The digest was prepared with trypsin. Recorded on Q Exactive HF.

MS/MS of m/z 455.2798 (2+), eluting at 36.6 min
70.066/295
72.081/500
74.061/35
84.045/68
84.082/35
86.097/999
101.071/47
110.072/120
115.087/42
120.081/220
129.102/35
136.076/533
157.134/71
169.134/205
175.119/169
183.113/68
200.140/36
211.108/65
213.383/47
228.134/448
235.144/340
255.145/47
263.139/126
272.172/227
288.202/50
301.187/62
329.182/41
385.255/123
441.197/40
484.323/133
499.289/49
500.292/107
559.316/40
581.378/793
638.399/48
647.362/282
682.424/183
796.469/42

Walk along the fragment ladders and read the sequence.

Given a precursor m/z of 455.2798 and a charge of 2+, the neutral mass equals 908.545 Da.

y ladder as read from the C-terminus, with water plus a proton (19.018) as the base:
y1 175.119: +156.101 = R
y2 272.172: +97.053 = P
y3 385.255: +113.083 = L/I
y4 484.323: +99.068 = V
y5 581.378: +97.055 = P
y6 682.424: +101.046 = T
y7 796.469: +114.045 = N
Remaining mass between the last y ion and MH+: 113.08 = L/I

The b series goes from the N-terminus, and its starting value is a proton (1.007):
b2 228.134: +227.127 = a gap that could be A + R, or L/I + N, or Q + V
b3 329.182: +101.048 = T

Assigned peptide LNTPVIPR, theoretical mass 908.544 Da. The mass differences alone cannot distinguish L from I.

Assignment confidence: secure
Identified fragments:
mz,ion
70.066,immonium P
72.081,immonium V
74.061,immonium T
86.097,immonium L/I
175.119,y1
200.140,a2
211.108,b2-NH3
228.134,b2
255.145,y2-NH3
272.172,y2
301.187,a3
329.182,b3
385.255,y3
484.323,y4
581.378,y5
682.424,y6
796.469,y7